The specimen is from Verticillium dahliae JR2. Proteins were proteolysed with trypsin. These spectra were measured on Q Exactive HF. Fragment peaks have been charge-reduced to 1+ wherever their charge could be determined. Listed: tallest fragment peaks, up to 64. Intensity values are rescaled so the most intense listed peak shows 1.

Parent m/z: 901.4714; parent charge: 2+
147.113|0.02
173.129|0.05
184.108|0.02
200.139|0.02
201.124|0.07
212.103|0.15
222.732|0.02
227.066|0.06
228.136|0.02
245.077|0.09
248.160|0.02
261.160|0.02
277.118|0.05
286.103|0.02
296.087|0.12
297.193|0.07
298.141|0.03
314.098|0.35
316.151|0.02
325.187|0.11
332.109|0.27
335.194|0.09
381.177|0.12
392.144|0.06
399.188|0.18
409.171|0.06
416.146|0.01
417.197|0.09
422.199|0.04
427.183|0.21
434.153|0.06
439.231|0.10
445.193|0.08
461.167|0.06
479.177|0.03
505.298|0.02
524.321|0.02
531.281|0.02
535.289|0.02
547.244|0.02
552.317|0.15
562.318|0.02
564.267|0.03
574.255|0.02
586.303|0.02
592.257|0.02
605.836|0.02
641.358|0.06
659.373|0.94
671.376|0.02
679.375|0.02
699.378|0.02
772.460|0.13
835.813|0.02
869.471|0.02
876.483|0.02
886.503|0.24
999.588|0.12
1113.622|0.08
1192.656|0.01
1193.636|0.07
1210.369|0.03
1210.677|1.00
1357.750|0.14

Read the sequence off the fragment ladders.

With m/z 901.4714 and charge 2+, the precursor has a neutral mass of 1800.928 Da.

y ions, from the C-terminus, starting at water plus a proton (19.018):
y1 147.113: +128.095 = K
y2 248.160: +101.047 = T
y3 335.194: +87.034 = S
y5 505.298: +170.104 = perhaps A + V, or G + L/I (order unknown)
y6 562.318: +57.020 = G
y7 659.373: +97.055 = P
y8 772.460: +113.087 = L/I
y9 886.503: +114.043 = N
y10 999.588: +113.085 = L/I
y11 1113.622: +114.034 = N
y12 1210.677: +97.055 = P
y13 1357.750: +147.073 = F
From the last y ion up to MH+: 444.19 = residues not identified by this step

b ladder (N-terminus first), start = proton (1.007):
b2 245.077: +244.070 = perhaps D + E, or M(+15.99) + P (order unknown)
b3 332.109: +87.032 = S
b4 445.193: +113.084 = L/I
b5 592.257: +147.064 = F

Sequence with mass gaps: [gap 244.070]SLFPNLNLPG[gap 170.104]STK. Each L may be isoleucine.

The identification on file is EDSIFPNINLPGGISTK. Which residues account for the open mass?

244.070 Da is ED, whose residues add up to 244.070.
170.104 Da is GI, whose residues add up to 170.106.
The whole peptide comes to 1800.926 Da, against 1800.928 measured.

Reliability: 99%
What each peak is:
147.113: y1 +K
248.160: y2 +T
335.194: y3 +S
505.298: y5 +GI
562.318: y6 +G
659.373: y7 +P
772.460: y8 +L
886.503: y9 +N
999.588: y10 +I
1113.622: y11 +N
1210.677: y12 +P
605.836: y12++
1357.750: y13 +F
679.375: y13++
245.077: b2 +ED
332.109: b3 +S
445.193: b4 +I
592.257: b5 +F
641.358: y7-H2O
869.471: y9-NH3
1192.656: y12-H2O
1193.636: y12-NH3
227.066: b2-H2O
314.098: b3-H2O
427.183: b4-H2O
574.255: b5-H2O
417.197: a4
564.267: a5
173.129: internal SI-CO
184.108: internal PN-CO
200.139: internal NI-CO
201.124: internal SI
212.103: internal PN
228.136: internal NI
261.160: internal IF
298.141: internal DSI-H2O
316.151: internal DSI
325.187: internal PNI
439.231: internal PNIN
552.317: internal PNINL